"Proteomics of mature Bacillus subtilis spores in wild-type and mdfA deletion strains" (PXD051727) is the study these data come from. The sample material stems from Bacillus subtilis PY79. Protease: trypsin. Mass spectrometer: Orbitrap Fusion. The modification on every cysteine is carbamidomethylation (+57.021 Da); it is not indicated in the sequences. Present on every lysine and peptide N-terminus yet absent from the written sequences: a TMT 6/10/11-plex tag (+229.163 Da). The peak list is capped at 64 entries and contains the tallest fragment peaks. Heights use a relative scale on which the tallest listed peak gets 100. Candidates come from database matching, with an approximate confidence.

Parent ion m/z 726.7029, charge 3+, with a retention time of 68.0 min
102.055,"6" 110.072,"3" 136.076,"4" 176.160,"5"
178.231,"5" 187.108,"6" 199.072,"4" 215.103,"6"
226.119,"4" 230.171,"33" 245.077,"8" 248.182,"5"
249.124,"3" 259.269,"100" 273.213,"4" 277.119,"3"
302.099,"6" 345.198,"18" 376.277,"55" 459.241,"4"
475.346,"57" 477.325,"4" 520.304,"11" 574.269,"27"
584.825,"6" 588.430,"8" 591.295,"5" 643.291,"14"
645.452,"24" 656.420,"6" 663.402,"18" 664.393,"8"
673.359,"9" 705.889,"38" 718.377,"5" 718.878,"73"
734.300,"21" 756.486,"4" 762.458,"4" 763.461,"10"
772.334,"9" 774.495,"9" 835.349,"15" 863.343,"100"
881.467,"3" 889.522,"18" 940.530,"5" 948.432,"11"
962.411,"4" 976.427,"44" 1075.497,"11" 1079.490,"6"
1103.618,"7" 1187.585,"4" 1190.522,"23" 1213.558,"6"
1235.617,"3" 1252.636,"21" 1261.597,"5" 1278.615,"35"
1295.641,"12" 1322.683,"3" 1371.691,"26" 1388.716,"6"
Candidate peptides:
1. DGGDCELVDVDEGIVK (confidence 0.99)
Formula: C86[13C]8H154N20[15N]2O34S
Calculated mass: 2177.0928 Da
Share of listed intensity explained: 51%
Bond coverage: 14 of 15
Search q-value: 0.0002
Source protein: Putative nitrogen fixation protein YutI (yutI, O32119)
Position in protein: 57-72
Species: Bacillus subtilis
Order taken from the database: none
Identified fragments: 376.277 y1, 475.346 y2, 588.430 y3, 645.452 y4, 774.495 y5, 889.522 y6, 1103.618 y8, 345.198 b1, 459.241 b3, 574.269 b4, 734.300 b5, 863.343 b6, 976.427 b7, 1075.497 b8, 1190.522 b9, 756.486 y5-H2O, 835.349 a6, 948.432 a7, 187.108 int(VD-CO), 215.103 int(VD), 245.077 int(DE), 302.099 int(DEG), 102.055 imm E, 230.171 whole tag